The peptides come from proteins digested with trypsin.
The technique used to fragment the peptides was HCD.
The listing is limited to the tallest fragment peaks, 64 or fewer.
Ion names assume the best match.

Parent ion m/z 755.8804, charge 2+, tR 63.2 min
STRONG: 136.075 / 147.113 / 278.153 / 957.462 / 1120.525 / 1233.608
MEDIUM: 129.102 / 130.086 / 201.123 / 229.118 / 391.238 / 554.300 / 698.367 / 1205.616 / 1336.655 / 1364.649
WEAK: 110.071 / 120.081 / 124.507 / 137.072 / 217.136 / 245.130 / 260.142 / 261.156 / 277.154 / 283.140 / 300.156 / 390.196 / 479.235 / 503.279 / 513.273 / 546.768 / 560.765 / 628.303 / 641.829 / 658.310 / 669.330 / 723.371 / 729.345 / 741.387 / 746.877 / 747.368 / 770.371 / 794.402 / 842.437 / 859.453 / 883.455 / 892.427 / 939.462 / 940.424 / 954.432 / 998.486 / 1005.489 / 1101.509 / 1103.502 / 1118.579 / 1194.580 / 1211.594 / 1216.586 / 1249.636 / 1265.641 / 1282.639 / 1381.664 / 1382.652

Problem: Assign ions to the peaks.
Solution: 147.113 = y1, 278.153 = y2, 391.238 = y3, 554.300 = y4, 669.330 = y5, 770.371 = y6, 883.455 = y7, 998.486 = y8, 1282.639 = y11, 641.829 = y11^2, 698.367 = y12^2, 229.118 = b2, 300.156 = b3, 513.273 = b5, 628.303 = b6, 741.387 = b7, 842.437 = b8, 957.462 = b9, 479.235 = b9^2, 1120.525 = b10, 560.765 = b10^2, 1233.608 = b11, 1364.649 = b12, 129.102 = y1-H2O, 130.086 = y1-NH3, 260.142 = y2-H2O, 1194.580 = y10-NH3, 723.371 = b7-H2O, 1103.502 = b10-NH3, 1216.586 = b11-NH3, 201.123 = a2, 1205.616 = a11, 1336.655 = a12, 746.877 = precursor-H2O^2, 747.368 = precursor-NH3^2, 217.136 = internal LM-CO, 245.130 = internal LM, 277.154 = internal YL, 136.075 = imm(Y)

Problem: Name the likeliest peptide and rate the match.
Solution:
1) DLAGRDLTDYLMK	99%